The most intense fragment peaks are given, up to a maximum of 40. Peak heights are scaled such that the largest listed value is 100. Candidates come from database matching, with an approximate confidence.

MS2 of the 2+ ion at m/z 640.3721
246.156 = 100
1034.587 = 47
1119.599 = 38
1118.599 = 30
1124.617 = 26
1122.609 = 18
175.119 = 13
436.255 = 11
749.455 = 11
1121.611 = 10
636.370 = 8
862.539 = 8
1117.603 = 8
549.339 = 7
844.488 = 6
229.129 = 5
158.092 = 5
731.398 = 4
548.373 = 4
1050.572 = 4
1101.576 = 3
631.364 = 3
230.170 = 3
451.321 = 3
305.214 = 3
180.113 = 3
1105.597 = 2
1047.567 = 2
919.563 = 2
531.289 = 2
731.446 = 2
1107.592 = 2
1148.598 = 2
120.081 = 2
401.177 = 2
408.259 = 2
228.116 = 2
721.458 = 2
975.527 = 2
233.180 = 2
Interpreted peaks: [(158.092, "y1-NH3"), (175.119, "y1"), (229.129, "y2-NH3"), (246.156, "y2"), (305.214, "cleaved tag"), (401.177, "y4-NH3"), (408.259, "a1"), (436.255, "b1"), (531.289, "y5"), (549.339, "b2"), (631.364, "precursor-H2O^2+"), (636.370, "b3"), (721.458, "a4"), (731.398, "y7"), (731.446, "b4-H2O"), (749.455, "b4"), (844.488, "y8"), (862.539, "b5"), (919.563, "b6"), (1034.587, "b7")]
Top candidate: [TMTpro]-MISILGDAR, probability 0.99
Modifications: a TMTpro tag on the N-terminus
Formula: C49[13C]7H99N13[15N]2O16S
Intensity explained: 60%
Bonds covered: 8 of 8
Organism: Mus musculus
Stretches of unproven order: none

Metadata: This one is from Mus musculus. Conditions of this sample: extract: streptavidin-enriched biotinylated proteins; fraction: fraction 9. Digestion: trypsin. Dissociation method: HCD.